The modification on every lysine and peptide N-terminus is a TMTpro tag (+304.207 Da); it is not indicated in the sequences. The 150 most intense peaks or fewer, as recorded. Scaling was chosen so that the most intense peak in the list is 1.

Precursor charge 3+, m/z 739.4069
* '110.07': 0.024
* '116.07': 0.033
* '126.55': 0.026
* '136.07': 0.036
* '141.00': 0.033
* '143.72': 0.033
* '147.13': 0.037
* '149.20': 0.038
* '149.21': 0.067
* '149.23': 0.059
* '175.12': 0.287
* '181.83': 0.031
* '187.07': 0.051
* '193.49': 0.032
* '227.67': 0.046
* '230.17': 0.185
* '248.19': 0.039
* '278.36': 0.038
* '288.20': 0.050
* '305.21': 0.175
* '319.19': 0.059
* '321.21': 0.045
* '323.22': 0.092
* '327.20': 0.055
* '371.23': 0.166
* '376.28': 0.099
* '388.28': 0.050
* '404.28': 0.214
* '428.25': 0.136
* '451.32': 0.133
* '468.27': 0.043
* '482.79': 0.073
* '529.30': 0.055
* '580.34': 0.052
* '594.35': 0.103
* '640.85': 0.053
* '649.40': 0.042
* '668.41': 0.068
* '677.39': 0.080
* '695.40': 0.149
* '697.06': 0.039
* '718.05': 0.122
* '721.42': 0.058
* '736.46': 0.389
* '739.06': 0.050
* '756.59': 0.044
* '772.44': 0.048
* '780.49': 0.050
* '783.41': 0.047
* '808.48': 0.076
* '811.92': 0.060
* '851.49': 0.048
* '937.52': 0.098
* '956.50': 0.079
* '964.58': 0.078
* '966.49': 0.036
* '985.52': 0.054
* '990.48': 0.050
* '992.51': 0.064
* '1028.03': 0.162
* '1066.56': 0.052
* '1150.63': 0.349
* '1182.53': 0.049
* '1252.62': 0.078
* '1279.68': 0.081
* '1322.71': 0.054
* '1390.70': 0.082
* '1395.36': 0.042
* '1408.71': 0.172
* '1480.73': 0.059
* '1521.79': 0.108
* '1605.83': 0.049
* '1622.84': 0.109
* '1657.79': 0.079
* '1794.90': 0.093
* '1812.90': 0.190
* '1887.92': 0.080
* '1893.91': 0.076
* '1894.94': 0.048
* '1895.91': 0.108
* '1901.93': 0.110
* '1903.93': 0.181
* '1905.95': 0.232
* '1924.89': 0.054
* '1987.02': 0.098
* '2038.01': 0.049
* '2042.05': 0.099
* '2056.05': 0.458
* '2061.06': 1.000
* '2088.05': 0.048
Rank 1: VW(kyn)TIEEGELDKER (90%)
Modified residues: oxidation to kynurenine on W2; Monoisotopic mass: 2215.1982 Da; Mass error: +0.3 ppm; Matched intensity: 39%; Bond coverage: 10 of 12; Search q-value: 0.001; Protein's organism: Mus musculus; Precursor neutral mass: 2215.199 Da
Fragment matches:
| m/z | ion |
|---|---|
| 175.12 | y1+ |
| 736.46 | y3+ |
| 851.49 | y4+ |
| 964.58 | y5+ |
| 482.79 | y5++ |
| 1150.63 | y7+ |
| 1279.68 | y8+ |
| 1408.71 | y9+ |
| 1521.79 | y10+ |
| 1622.84 | y11+ |
| 811.92 | y11++ |
| 1812.90 | y12+ |
| 404.28 | b1+ |
| 594.35 | b2+ |
| 695.40 | b3+ |
| 808.48 | b4+ |
| 937.52 | b5+ |
| 1066.56 | b6+ |
| 1252.62 | b8+ |
| 1480.73 | b10+ |
| 2042.05 | b12+ |
| 1390.70 | y9-H2O+ |
| 1605.83 | y11-NH3+ |
| 1794.90 | y12-H2O+ |
| 677.39 | b3-H2O+ |
| 376.28 | a1+ |
| 780.49 | a4+ |
| 305.21 | cleaved tag |

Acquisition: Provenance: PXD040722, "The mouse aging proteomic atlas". Organism: Mus musculus. Sample conditions: strain: C57BL/6J; genotype: wild type; mixed in run: ages 6, 15, 24 and 30 months. The digest was prepared with trypsin. Instrument: Orbitrap Fusion Lumos.